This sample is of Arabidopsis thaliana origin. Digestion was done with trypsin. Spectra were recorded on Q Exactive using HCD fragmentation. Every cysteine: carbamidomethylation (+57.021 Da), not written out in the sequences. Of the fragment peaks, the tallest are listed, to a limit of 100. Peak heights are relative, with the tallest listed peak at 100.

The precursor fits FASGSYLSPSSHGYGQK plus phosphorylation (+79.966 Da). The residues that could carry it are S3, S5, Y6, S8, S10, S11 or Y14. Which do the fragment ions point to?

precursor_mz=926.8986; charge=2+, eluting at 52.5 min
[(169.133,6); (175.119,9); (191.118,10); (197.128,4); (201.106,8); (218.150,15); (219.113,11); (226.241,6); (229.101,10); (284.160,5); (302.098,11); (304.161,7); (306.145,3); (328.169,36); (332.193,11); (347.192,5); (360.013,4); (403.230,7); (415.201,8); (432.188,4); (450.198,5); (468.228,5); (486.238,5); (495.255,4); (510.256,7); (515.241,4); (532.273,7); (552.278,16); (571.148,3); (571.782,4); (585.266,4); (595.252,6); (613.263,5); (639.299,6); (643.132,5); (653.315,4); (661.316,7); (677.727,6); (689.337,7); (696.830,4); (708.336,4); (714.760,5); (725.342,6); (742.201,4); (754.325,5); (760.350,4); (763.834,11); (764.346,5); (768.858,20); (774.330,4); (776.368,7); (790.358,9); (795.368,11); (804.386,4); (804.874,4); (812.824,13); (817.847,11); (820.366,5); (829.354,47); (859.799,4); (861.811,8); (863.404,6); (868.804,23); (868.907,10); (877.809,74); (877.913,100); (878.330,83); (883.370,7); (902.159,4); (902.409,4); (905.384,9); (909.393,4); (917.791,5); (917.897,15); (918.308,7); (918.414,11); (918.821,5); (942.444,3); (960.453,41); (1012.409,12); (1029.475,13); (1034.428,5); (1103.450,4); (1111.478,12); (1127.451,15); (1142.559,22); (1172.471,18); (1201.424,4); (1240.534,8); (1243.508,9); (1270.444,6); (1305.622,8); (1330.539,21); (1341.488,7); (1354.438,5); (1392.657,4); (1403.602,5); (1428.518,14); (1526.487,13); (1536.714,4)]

The site of modification is S8; the peptide is FASGSYLS[+79.9663]PSSHGYGQK. Agreement with b6 at 613.263, y10 at 1127.451 and y11 at 1240.534 is found for S8 but not for Y6. S8 accounts for y8 at 863.404 and y9 at 960.453, which S10 cannot do. A fit to b5 at 450.198, y10 at 1127.451 and y11 at 1240.534 is obtained with S8 and not with S5.

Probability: 99%
What each peak is:
- y3, 332.193
- y4, 495.255
- y5, 552.278
- y6, 689.337
- y7, 776.368
- y8, 863.404
- y9, 960.453
- y10, 1127.451
- y11, 1240.534
- y12, 1403.602
- y14++, 774.330
- y15++, 817.847
- b2, 219.113
- b3, 306.145
- b5, 450.198
- b6, 613.263
- y9-H2O, 942.444
- y10-H3PO4, 1029.475
- y10-H3PO4++, 515.241
- y11-H3PO4, 1142.559
- y11-H3PO4++, 571.782
- y12-H3PO4, 1305.622
- y12-H3PO4++, 653.315
- y13-H3PO4, 1392.657
- y13-H3PO4++, 696.830
- y14-H3PO4++, 725.342
- y15-H3PO4, 1536.714
- y15-H3PO4++, 768.858
- b5-H2O, 432.188
- b6-H2O, 595.252
- b7-H2O, 708.336
- b8-H3PO4, 795.368
- a2, 191.118
- a6, 585.266
- prec-H3PO4++, 877.913
- prec-H2O++, 917.897